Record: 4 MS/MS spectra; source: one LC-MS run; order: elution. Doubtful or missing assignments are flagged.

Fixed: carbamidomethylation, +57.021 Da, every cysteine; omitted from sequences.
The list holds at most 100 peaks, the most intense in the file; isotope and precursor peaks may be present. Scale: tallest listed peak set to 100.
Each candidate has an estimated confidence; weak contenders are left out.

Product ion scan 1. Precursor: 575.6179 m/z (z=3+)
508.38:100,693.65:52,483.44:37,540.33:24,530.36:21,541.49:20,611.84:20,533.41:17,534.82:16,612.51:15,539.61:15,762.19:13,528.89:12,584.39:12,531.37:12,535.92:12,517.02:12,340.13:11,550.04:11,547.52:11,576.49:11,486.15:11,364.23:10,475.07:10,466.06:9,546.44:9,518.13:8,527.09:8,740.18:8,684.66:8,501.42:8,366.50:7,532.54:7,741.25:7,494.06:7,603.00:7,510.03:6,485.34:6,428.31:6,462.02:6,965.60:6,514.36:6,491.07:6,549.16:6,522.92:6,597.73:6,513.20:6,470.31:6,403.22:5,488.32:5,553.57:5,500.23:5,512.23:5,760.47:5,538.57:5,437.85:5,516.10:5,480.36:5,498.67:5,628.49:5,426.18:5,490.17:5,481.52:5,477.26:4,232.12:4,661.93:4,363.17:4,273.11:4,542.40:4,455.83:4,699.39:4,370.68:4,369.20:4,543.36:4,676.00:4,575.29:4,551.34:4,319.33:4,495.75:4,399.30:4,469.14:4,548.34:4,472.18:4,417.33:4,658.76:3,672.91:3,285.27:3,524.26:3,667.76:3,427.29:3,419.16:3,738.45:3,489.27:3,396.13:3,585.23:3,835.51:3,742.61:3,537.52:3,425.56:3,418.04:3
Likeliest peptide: TTHYGSLPQK(+27.99)SQHGR
ID confidence: 75%
Close rivals: TTHYGSLPQKS(+27.99)QHGR - 10%
Source protein: Myelin basic protein (Mbp, P04370)
Assigned peaks under the best match: 508.38: y13^3; 693.65: y12^2; 483.44: y8^2; 611.84: y11^2; 539.61: y9^2; 762.19: y13^2; 584.39: y5; 340.13: b3; 740.18: y6; 965.60: y8; 760.47: b7; 232.12: y2; 369.20: y3; 585.23: y5 iso1

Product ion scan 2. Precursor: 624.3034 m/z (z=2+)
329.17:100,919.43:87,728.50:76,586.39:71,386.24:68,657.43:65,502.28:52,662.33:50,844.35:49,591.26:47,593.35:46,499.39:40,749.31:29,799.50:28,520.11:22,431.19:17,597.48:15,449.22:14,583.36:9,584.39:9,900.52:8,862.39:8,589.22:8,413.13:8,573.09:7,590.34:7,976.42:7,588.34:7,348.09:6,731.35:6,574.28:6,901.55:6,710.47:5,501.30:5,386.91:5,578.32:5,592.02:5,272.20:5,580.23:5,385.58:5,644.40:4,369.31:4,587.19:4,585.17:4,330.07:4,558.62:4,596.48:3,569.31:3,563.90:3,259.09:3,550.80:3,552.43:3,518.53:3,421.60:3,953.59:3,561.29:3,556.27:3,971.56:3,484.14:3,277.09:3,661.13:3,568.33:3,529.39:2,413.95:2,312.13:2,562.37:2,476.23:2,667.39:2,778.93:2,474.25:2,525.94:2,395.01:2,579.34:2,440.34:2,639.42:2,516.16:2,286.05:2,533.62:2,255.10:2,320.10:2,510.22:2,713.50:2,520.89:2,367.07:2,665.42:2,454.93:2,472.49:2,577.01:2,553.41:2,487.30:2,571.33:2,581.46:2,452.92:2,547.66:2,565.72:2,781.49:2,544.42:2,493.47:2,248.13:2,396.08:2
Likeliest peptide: (+27.99)-TM(+15.99)ATAAASIGGPR
ID confidence: 90%
Close rivals: none found
Theoretical neutral mass: 1246.5976 Da
Matched intensity: 72%
Source protein: Proton-transporting V-type ATPase complex assembly regulator TMEM9 (Tmem9, Q9CR23)
Assigned peaks: 329.17: y3; 919.43: b10; 728.50: y8; 586.39: y6; 386.24: y4; 657.43: y7; 502.28: b5-H2O; 662.33: b7; 591.26: b6; 499.39: y5; 749.31: b8; 799.50: y9; 520.11: b5; 431.19: b4-H2O; 449.22: b4; 900.52: y10; 862.39: b9; 976.42: b11; 348.09: b3; 731.35: b8-H2O; 710.47: y8-H2O; 272.20: y2; 644.40: b7-H2O; 569.31: y6-NH3; 259.09: b2-H2O; 953.59: y11-H2O; 971.56: y11; 277.09: b2; 568.33: y6-H2O; 639.42: y7-H2O

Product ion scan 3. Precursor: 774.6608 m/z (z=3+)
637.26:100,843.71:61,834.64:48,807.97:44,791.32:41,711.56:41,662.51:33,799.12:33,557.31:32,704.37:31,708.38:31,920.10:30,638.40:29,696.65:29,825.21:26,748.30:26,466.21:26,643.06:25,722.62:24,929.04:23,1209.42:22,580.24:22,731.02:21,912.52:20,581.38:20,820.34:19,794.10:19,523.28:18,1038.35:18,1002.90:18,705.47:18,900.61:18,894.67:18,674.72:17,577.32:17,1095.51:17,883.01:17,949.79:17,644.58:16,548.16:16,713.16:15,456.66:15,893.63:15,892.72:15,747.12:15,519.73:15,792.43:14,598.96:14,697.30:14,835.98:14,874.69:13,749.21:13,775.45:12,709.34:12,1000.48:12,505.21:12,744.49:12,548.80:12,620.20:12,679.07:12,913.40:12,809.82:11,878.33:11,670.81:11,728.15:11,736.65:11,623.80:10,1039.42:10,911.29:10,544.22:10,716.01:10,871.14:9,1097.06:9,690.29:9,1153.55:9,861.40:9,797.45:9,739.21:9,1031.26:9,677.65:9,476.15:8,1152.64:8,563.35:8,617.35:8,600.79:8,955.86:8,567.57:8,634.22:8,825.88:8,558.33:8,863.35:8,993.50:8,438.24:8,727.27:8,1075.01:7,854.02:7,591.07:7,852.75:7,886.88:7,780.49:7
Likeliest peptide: (+27.99)-SGGGGGRFSSCGGGGGSFGAGGGFGSR
ID confidence: 85%
Close rivals: none found
Theoretical neutral mass: 2320.9628 Da
Matched intensity: 43%
Source protein: Keratin, type II cytoskeletal 1 (KRT1, P04264)
Assigned peaks: 637.26: y7; 843.71: b20^2; 807.97: b19^2; 791.32: b9; 662.51: b16^2; 557.31: y13^2 or b7; 704.37: b8; 708.38: y8; 638.40: y7 iso1; 748.30: y9-NH3; 466.21: y4; 643.06: y16^2; 929.04: b23^2; 1209.42: b14; 580.24: y6; 912.52: y10; 523.28: y5; 1038.35: b11; 705.47: b8 iso1; 900.61: b22^2; 792.43: b9 iso1; 749.21: y9-NH3 iso1; 709.34: y8 iso1; 505.21: y5-H2O; 913.40: y10 iso1; 809.82: y19^2; 878.33: b10; 690.29: y8-H2O; 993.50: b24-H2O^2

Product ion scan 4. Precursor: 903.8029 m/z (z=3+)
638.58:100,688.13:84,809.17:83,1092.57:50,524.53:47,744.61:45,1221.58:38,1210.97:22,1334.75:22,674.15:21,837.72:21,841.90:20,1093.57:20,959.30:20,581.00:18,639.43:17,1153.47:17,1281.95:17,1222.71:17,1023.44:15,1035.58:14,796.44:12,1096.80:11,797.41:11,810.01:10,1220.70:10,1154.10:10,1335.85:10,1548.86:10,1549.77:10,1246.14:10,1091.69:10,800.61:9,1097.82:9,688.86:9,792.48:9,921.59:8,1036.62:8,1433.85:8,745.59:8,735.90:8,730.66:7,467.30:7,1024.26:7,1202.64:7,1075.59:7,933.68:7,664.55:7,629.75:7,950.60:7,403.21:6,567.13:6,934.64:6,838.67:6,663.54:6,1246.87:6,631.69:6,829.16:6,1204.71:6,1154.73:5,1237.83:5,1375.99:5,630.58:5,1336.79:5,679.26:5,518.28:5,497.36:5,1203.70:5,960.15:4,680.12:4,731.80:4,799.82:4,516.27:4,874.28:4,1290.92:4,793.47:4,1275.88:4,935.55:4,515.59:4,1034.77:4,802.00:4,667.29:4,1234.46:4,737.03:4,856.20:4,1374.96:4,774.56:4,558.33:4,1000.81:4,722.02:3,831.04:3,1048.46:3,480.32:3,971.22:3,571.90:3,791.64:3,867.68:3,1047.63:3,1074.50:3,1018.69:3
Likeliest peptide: IQVRLGEHNIN(+0.98)VLEGNEQFVNSAK
ID confidence: 65%
Close rivals: IQVRLGEHN(+0.98)INVLEGNEQFVNSAK - 30%
Assigned peaks under the best match: 638.58: b11^2; 688.13: b12^2; 809.17: b14^2; 524.53: b9^2; 744.61: b13^2; 837.72: b15^2; 959.30: b17^2; 581.00: b10^2; 1023.44: b18^2; 796.44: b7; 1096.80: b19^2; 1075.59: y10-H2O; 933.68: b8; 1246.87: b22^2; 518.28: y5; 497.36: b4; 1275.88: b11; 1374.96: b12; 480.32: b4-NH3; 1047.63: b9

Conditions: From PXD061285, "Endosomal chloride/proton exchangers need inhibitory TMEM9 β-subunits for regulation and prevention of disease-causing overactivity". The sample was prepared from Mus musculus. The study asks which proteins assemble with the endosomal chloride/proton exchangers ClC-3, ClC-4 and ClC-5, and identifies TMEM9 and TMEM9B as their beta-subunits. Membranes from mouse brains of several genotypes (wild type, transgenic Venus-ClC-3, TMEM9 or TMEM9B knockout) were solubilized and affinity-purified with several antibodies against TMEM9, TMEM9B or GFP, with control IgG as negative control, followed by mass spectrometry. Digest: trypsin. Mass spectrometer LTQ Orbitrap Elite, fragmentation CID. Fragment m/z values are accurate only to about 0.5.